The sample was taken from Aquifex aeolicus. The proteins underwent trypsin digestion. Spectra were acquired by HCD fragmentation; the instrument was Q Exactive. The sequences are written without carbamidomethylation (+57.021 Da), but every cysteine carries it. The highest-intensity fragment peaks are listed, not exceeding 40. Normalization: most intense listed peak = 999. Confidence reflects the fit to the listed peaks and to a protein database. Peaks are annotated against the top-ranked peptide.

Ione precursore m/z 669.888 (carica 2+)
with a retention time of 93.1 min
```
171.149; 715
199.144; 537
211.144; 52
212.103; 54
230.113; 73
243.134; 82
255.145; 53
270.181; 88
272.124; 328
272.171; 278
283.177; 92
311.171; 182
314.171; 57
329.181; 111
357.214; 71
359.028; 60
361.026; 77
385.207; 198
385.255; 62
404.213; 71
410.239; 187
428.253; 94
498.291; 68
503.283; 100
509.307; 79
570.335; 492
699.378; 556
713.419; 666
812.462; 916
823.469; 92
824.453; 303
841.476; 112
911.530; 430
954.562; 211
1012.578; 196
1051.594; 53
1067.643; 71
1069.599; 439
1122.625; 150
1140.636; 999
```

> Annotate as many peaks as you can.
171.149 a2, 199.144 b2, 211.144 internal IP, 212.103 internal AGT-H2O, 230.113 internal AGT, 243.134 internal LE, 255.145 y2-NH3, 270.181 b3, 272.171 y2, 329.181 internal VAGT, 385.255 y3, 410.239 b5-H2O, 428.253 b5, 509.307 b6-H2O, 570.335 y5, 699.378 y6, 812.462 y7, 911.530 y8, 1012.578 y9, 1051.594 y10-H2O, 1069.599 y10, 1122.625 y11-H2O, 1140.636 y11

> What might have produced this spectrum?
VVAGTVLEGQIPR - 0.99
Probably co-isolated: AAELLQPIVQEK (2+, m/z 669.88): 272.124 b3, 385.207 b4, 404.213 y3, 498.291 b5, 503.283 y4, 713.419 y6, 841.476 y7, 954.562 y8, 1067.643 y9